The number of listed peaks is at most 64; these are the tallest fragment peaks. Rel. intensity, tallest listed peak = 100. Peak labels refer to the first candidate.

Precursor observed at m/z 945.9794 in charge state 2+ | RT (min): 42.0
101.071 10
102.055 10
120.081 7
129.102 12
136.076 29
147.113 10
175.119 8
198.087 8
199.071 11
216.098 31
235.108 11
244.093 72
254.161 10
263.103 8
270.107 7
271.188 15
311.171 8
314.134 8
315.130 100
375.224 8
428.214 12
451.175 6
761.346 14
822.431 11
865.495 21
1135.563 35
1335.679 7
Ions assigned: 147.11 [y1], 375.22 [y3], 822.43 [y7], 1135.56 [y10], 1335.68 [y12], 244.09 [b3], 315.13 [b4], 428.21 [b5], 129.10 [y1-H2O], 216.10 [a3], 235.11 [int(FS)], 263.10 [int(DF)], 314.13 [int(PTD)], 101.07 [immonium Q], 102.06 [immonium E], 120.08 [immonium F]
Best match: GGEALQSLPTDFSNVVEK - 90%
Chemical formula: C82H131N21O30
Theoretical neutral mass: 1889.9371 Da
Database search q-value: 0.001
Protein match: Afamin (AFM, F7B3I5)
Taxon: Equus caballus
Neutral mass: 1889.944 Da
Termini: one end was not made by the enzyme
Residues the ladder does not order: G1-E3, S7-L8, P9-D11, F12-V15, V16-E17

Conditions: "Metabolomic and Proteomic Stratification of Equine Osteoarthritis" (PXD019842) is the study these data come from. The sample was obtained from Equus caballus. Sample details: material: synovial fluid; extract: native (no depletion). The proteins underwent trypsin digestion. Which instrument? Q Exactive.